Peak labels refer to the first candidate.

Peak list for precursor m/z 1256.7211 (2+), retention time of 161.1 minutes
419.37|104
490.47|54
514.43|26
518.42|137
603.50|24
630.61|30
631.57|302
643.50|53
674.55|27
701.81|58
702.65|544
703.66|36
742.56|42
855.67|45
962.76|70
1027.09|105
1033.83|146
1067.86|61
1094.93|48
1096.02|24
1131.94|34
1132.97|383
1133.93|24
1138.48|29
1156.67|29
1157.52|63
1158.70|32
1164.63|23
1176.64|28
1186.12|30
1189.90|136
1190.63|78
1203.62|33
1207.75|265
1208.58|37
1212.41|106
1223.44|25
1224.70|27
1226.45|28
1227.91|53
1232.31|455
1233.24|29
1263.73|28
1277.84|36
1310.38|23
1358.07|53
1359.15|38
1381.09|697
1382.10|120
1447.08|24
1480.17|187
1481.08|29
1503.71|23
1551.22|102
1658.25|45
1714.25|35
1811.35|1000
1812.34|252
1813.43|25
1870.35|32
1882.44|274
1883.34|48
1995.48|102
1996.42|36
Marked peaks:
ion	m/z
b1	419.37
a2	490.47
y4	514.43
b2	518.42
b3	631.57
y5	643.50
a4	674.55
b4	702.65
b4+i	703.66
y6	742.56
y7	855.67
b6	962.76
b7	1033.83
y9	1067.86
b8	1132.97
b8+i	1133.93
y12	1381.09
y12+i	1382.10
y13	1480.17
y13+i	1481.08
y14	1551.22
b13	1658.25
y15	1714.25
y16	1811.35
y16+i	1812.34
b15	1870.35
y17	1882.44
y17+i	1883.34
y18	1995.48
y18+i	1996.42
Leading candidate: (tmtpro)-NVLAPYAVPSELVLVEEIPR (firm)
Modified residues: a TMTpro tag on the N-terminus
Formula: C110[13C]7H191N25[15N]2O33
Error: +0.1 ppm
Cleavages seen: 13 of 19
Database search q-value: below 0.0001
Protein's organism: Homo sapiens
Order taken from the database: P9-E11, L12-V13, E17-R20

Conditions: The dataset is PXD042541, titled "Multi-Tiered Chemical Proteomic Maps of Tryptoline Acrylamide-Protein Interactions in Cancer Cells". Sample origin: Homo sapiens. The enzyme used for digestion was trypsin. The data were collected using CID fragmentation. Fragment masses are of low resolution, good to about 0.5 m/z.